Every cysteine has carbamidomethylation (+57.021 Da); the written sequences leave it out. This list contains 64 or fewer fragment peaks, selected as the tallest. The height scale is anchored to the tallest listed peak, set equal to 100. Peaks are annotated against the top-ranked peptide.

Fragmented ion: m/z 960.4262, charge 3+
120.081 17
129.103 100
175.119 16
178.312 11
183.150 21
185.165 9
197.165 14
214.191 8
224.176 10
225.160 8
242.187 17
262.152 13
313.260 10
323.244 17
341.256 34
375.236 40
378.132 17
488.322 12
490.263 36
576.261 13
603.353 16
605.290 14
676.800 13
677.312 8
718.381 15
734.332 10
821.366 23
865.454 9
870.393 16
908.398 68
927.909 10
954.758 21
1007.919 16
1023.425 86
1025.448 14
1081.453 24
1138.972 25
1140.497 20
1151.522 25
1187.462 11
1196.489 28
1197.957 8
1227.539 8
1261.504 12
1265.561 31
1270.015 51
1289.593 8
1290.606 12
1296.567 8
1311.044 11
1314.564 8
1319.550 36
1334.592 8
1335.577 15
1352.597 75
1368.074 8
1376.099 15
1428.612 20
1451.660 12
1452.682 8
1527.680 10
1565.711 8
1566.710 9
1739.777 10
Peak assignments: y9+ (1023.43), y12+ (1352.60), y8+ (908.40), y22++ (1270.02), y3+ (375.24), y23++ (1319.55), y4+ (490.26), b3+ (341.26), y11+ (1265.56), y21++ (1196.49), y20++ (1138.97), y10+ (1151.52), y19++ (1081.45), y7+ (821.37), parent-NH3+++ (954.76), b12+ (1428.61), b9+ (1140.50), b2+ (242.19), imm F (120.08), int. FDD (378.13), b3-H2O+ (323.24), y16++ (870.39), y1+ (175.12), b5+ (603.35), y18++ (1007.92), y12-NH3+ (1335.58), y24++ (1376.10), b6+ (718.38), y5+ (605.29), y2+ (262.15), y12++ (676.80), y10++ (576.26), y22-NH3++ (1261.50), y13+ (1451.66), b4+ (488.32), y21-H2O++ (1187.46), y23-NH3++ (1311.04), b2-H2O+ (224.18), b13+ (1527.68), a3+ (313.26), y17++ (927.91), y6+ (734.33), y16+ (1739.78), b7+ (865.45), y14+ 13C (1566.71), b11+ (1314.56), y12-H2O+ (1334.59), y14+ (1565.71), b10+ (1227.54), b11-H2O+ (1296.57), a2+ (214.19), b2-NH3+ (225.16)
Top candidate: KLVFDDFCDSSNVSNKDSSEDDISR, probability 0.99
PTMs: only the fixed ones
Elemental formula: C118H183N33O49S
Monoisotopic mass: 2878.2563 Da
Precursor error: +0.2 ppm
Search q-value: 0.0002
Protein: ORC ubiquitin ligase 1 (OBI1, Q5W0B1)
Neutral mass: 2878.257 Da
Residues the ladder does not order: none

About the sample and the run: The specimen is from Homo sapiens. Conditions of this sample: strain: HepG2; material: cells; genotype: ectopic expression of FLAG-tagged insulin receptor; extract: anti-FLAG immunoprecipitation of insulin receptor, on-bead trypsin digest. Proteins were digested with trypsin. Fragmentation by HCD; spectra measured on Orbitrap Fusion Lumos.